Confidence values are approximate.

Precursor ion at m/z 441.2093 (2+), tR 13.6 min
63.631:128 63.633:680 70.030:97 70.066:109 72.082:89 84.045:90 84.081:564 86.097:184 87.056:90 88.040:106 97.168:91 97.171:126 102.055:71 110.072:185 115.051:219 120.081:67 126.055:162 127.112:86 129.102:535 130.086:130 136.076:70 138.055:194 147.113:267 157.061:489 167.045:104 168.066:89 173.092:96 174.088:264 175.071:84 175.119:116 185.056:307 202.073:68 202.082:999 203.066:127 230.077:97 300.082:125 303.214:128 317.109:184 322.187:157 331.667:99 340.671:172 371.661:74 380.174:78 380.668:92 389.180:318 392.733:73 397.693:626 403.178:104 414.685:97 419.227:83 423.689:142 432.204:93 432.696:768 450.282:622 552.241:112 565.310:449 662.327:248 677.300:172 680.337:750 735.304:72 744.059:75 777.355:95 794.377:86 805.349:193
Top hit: SNDDFRK (confidence 0.98)
Mods: none | Share of listed intensity explained: 61% | From protein: RNA-binding protein 4F (Rnp4F, Q9W4D2) | Observed mass: 880.404 Da | Order taken from the database: none
Labelled peaks:
63.631 128 ?
63.633 680 ?
70.030 97 ?
70.066 109 ?
72.082 89 ?
84.045 90 ?
84.081 564 immonium K-NH3
86.097 184 ?
87.056 90 immonium N
88.040 106 immonium D
97.168 91 ?
97.171 126 ?
102.055 71 ?
110.072 185 ?
115.051 219 ?
120.081 67 immonium F
126.055 162 ?
127.112 86 ?
129.102 535 y1-H2O+
130.086 130 y1-NH3+
136.076 70 ?
138.055 194 ?
147.113 267 y1+
157.061 489 ?
167.045 104 ?
168.066 89 ?
173.092 96 ?
174.088 264 a2+
175.071 84 ?
175.119 116 ?
185.056 307 b2-NH3+
202.073 68 ?
202.082 999 b2+
203.066 127 ?
230.077 97 internal ND
300.082 125 b3-NH3+
303.214 128 y2+
317.109 184 b3+
322.187 157 ?
331.667 99 y5-H2O++
340.671 172 y5++
371.661 74 ?
380.174 78 ?
380.668 92 ?
389.180 318 y6-NH3++
392.733 73 ?
397.693 626 y6++
403.178 104 ?
414.685 97 ?
419.227 83 ?
423.689 142 ?
432.204 93 p-H2O++
432.696 768 p-NH3++
450.282 622 y3+
552.241 112 ?
565.310 449 y4+
662.327 248 y5-H2O+
677.300 172 ?
680.337 750 y5+
735.304 72 b6+
744.059 75 ?
777.355 95 y6-NH3+
794.377 86 y6+
805.349 193 ?

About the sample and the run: The analysed material came from Drosophila melanogaster. Proteins were cut into peptides with trypsin. MS/MS on Q Exactive Plus, fragmentation by HCD.